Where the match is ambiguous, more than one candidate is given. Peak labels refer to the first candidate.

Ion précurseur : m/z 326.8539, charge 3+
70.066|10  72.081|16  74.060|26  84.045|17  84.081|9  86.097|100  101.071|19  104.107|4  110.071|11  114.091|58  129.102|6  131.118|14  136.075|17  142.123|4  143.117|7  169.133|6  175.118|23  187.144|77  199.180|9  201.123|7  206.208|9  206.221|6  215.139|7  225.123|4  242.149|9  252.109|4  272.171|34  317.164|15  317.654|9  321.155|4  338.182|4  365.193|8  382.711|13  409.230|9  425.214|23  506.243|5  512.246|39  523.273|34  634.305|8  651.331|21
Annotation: y1 +R at 175.118; y2 +P at 272.171; y3 +H at 409.230; y4 +N at 523.273; y5 +Q at 651.331; y6^2 +L at 382.711; b2 +TL at 215.139; y4-NH3 at 506.243; y5-NH3 at 634.305; y5-NH3^2 at 317.654; a1 at 74.060; a2 at 187.144; internal LQ at 242.149; internal NH at 252.109; P immonium at 70.066; Q-NH3 immonium at 84.045; L/I immonium at 86.097; Q immonium at 101.071; H immonium at 110.071
Peptide: TLLQNHPR
Reliability: very strong
Modifications: none
Formula: C42H71N15O12
Mass error: -0.8 ppm
Bond coverage: 6 of 7
Source protein: Carnitine O-acetyltransferase (Crat, P47934)
Species: Mus musculus
Order not fixed by the main ion series: T1-L2

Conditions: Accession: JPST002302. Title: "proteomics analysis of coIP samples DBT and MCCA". This one is from Mus musculus. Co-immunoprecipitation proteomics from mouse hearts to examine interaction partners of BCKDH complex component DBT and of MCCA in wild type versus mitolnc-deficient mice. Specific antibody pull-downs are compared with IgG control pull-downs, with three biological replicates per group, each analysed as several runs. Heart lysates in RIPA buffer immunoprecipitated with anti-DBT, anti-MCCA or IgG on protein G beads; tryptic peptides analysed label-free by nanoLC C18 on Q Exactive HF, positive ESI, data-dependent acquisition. The sample: genotype: wild type; treatment: IgG control pull-down. The peptides result from digestion with trypsin. Fragmentation: HCD.